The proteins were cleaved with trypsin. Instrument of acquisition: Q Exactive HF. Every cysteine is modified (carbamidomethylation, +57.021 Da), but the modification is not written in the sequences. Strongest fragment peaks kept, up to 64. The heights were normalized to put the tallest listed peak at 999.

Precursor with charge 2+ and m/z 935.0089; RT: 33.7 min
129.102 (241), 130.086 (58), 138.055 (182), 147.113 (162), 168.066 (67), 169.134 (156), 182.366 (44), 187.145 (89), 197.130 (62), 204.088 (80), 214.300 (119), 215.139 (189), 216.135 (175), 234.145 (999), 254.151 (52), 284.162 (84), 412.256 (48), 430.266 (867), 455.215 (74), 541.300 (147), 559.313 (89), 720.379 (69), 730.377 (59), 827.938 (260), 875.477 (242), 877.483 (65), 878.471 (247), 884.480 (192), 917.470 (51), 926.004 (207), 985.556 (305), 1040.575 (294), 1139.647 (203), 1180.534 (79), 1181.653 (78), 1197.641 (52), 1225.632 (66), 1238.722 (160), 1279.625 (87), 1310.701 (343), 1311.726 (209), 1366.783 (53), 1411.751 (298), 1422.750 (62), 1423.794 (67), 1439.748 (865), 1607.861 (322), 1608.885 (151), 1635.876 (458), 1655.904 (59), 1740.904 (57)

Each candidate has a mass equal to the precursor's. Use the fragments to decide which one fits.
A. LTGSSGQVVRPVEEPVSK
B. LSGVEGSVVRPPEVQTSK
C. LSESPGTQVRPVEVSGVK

Answer: A
Matched fragment ions of the b and y series: 20 for A, 5 for B and 2 for C.

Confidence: 0.99
Matched peaks:
| m/z | ion |
|---|---|
| 147.113 | y1 |
| 234.145 | y2 |
| 430.266 | y4 |
| 559.313 | y5 |
| 884.480 | y8 |
| 1040.575 | y9 |
| 1139.647 | y10 |
| 1238.722 | y11 |
| 1366.783 | y12 |
| 1423.794 | y13 |
| 827.938 | y16^2+ |
| 878.471 | y17^2+ |
| 215.139 | b2 |
| 730.377 | b8 |
| 985.556 | b10 |
| 1181.653 | b12 |
| 1310.701 | b13 |
| 1439.748 | b14 |
| 720.379 | b14^2+ |
| 1635.876 | b16 |
| 129.102 | y1-H2O |
| 130.086 | y1-NH3 |
| 216.135 | y2-H2O |
| 412.256 | y4-H2O |
| 541.300 | y5-H2O |
| 197.130 | b2-H2O |
| 254.151 | b3-H2O |
| 1422.750 | b14-NH3 |
| 187.145 | a2 |
| 1411.751 | a14 |
| 926.004 | p-H2O^2+ |
| 284.162 | PVS internal |
| 455.215 | PVEE internal |